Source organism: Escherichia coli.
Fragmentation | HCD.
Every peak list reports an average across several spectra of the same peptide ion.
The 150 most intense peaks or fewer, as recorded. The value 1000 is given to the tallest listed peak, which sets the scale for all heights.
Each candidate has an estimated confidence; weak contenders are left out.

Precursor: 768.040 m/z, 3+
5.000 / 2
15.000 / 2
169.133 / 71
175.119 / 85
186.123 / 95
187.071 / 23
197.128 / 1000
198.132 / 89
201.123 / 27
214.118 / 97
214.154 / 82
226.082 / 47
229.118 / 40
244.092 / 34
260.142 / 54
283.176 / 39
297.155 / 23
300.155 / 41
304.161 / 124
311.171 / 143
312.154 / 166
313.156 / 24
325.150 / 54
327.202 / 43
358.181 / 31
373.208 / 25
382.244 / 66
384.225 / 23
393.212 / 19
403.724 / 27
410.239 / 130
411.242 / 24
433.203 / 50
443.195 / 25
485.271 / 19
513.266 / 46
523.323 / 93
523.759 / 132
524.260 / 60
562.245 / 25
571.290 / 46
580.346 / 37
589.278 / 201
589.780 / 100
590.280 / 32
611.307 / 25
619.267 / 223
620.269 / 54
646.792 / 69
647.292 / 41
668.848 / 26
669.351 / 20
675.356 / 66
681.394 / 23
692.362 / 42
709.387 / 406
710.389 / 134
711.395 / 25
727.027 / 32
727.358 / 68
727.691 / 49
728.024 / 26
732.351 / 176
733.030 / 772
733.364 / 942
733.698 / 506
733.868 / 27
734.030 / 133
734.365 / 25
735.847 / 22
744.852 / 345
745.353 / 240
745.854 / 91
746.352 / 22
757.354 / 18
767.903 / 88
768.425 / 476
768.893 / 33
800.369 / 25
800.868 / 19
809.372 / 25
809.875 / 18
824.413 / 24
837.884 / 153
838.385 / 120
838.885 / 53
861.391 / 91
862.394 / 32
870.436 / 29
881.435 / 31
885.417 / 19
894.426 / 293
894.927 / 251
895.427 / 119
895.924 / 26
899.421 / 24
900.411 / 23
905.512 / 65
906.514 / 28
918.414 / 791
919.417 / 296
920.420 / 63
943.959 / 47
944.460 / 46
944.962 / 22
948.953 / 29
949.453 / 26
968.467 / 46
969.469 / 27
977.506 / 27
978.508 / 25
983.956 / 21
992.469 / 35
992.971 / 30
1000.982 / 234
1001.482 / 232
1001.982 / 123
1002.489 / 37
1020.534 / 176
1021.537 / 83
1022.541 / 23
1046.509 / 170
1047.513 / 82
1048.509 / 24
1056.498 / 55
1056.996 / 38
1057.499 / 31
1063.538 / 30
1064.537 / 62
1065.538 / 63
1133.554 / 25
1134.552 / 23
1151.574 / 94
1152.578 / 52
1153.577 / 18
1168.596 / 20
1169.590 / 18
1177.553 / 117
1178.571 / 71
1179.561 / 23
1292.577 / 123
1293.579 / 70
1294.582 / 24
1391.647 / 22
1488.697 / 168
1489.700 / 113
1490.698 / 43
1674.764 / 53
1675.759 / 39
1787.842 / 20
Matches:
- IM[Carbamidomethyl]NVLGEPVDMKGEIGEEER - 0.60
- [Carbamidomethyl]-IMNVLGEPVDMKGEIGEEER - 0.35
Localization is not certain.
Taxon: Escherichia coli
Assignments (best match):
mz,ion
197.128,PV internal
918.414,y8
744.852,y13^2
919.417,y8 13C
894.426,y16^2
894.927,y16^2 13C
745.353,y13^2 13C
1000.982,y18^2
1001.482,y18^2 13C
619.267,y5
589.278,y10^2
732.351,y6
1046.509,y9
1488.697,y13
312.154,PVD internal
837.884,y15^2
523.759,y9^2
304.161,y2
1001.982,y18^2 13C2
1292.577,y11
838.385,y15^2 13C
895.427,y16^2 13C2
1177.553,y10
1489.700,y13 13C
589.780,y10^2 13C
214.118,NV internal
186.123,KG internal
745.854,y13^2 13C2
861.391,y7
198.132,PV internal 13C
175.119,y1
1047.513,y9 13C
169.133,PV-28 internal
1178.571,y10 13C
1293.579,y11 13C
646.792,y11^2
920.420,y8 13C2
524.260,y9^2 13C
620.269,y5 13C
260.142,MK internal
838.885,y15^2 13C2
1674.764,y15
433.203,y3
943.959,y17^2
944.460,y17^2 13C
571.290,PVDMK internal
327.202,NVL internal
1490.698,y13 13C2
300.155,LGE internal
647.292,y11^2 13C
1675.759,y15 13C
1002.489,y18^2 13C3
992.469,y18-17^2
590.280,y10^2 13C2
862.394,y7 13C
992.971,y18-17^2 13C
895.924,y16^2 13C3
800.369,y14-18^2
562.245,y4
809.372,y14^2
443.195,PVDM internal
1294.582,y11 13C2
1048.509,y9 13C2
313.156,PVD internal 13C
187.071,GE internal
900.411,y8-18
384.225,NVLG internal
1179.561,y10 13C2
944.962,y17^2 13C2
1391.647,y12
746.352,y13^2 13C3
735.847,y13-18^2
1787.842,y16
885.417,y16-18^2
800.868,y14-18^2 13C
809.875,y14^2 13C